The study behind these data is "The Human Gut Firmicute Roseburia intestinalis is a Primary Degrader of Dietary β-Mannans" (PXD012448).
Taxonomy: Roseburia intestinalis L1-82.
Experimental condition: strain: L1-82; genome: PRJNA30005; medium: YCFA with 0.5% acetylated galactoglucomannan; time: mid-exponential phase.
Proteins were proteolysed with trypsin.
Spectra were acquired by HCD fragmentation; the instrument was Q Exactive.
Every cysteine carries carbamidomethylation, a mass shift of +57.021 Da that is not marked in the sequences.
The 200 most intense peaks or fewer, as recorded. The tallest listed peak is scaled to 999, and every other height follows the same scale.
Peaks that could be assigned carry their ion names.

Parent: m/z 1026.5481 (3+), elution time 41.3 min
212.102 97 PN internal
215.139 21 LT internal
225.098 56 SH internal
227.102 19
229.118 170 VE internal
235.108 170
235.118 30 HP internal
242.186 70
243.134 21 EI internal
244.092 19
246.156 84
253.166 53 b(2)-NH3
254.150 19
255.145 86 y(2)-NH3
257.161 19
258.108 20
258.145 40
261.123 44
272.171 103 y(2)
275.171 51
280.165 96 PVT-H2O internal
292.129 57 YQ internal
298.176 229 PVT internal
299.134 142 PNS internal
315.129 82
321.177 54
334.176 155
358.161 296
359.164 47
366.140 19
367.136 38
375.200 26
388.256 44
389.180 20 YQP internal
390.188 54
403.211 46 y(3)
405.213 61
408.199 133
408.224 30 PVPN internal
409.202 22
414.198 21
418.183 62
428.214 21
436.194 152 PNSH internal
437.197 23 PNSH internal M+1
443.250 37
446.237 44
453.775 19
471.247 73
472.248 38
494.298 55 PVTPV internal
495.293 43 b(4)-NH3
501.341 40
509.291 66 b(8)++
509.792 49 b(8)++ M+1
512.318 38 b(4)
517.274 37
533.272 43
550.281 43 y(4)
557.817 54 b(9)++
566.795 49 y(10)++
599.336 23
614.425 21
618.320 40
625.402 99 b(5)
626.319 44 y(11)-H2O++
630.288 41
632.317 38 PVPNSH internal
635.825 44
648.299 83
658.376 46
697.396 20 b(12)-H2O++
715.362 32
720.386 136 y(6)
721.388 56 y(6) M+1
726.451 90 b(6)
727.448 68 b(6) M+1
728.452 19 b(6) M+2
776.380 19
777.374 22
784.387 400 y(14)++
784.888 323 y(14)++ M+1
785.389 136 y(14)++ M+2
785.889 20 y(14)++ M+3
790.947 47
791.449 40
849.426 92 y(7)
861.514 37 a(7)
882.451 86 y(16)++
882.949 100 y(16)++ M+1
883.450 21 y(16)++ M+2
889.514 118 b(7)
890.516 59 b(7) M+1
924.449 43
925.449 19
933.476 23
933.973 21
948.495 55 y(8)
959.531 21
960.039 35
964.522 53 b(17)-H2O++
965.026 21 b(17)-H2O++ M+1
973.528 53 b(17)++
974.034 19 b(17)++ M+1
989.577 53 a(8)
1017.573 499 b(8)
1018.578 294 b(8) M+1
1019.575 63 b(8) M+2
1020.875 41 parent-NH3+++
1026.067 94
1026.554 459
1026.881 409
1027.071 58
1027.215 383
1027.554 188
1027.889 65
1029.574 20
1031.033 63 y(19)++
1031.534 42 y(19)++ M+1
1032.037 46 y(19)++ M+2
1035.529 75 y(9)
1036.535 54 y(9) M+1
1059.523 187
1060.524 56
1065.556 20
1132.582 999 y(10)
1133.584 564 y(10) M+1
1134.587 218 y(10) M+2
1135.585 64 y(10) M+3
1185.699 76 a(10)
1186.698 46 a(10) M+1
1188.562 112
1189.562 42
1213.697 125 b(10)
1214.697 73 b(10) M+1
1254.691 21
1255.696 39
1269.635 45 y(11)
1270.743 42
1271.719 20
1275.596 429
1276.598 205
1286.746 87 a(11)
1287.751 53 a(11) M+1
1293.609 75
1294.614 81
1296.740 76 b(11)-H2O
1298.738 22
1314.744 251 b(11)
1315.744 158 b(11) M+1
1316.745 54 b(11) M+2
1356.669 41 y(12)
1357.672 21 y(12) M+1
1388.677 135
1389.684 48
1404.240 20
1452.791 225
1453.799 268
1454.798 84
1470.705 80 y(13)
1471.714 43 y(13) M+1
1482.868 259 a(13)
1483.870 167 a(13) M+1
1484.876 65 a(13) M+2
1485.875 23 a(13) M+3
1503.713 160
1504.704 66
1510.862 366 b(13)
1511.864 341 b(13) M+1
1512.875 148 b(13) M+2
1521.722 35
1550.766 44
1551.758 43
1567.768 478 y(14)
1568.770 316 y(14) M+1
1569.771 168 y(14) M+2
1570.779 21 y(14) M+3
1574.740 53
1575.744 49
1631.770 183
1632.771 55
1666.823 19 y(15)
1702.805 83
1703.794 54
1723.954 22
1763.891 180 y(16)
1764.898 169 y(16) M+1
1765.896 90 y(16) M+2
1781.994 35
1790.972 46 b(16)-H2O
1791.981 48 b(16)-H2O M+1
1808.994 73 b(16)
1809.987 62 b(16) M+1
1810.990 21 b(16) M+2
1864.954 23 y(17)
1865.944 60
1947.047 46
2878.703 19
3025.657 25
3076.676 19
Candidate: IREILTYQPVTPVPNSHPSVEGIFMPR (high, 99%)
Modifications: none | Chemical formula: C140H221N37O39S | Monoisotopic mass: 3076.6168 Da | Mass error: +1.8 ppm | Bond coverage: 21 of 26 | Protein match: Stage 0 sporulation protein A homolog (cheV, C7G6V9) | Location: 33-59 | Protein's organism: Roseburia intestinalis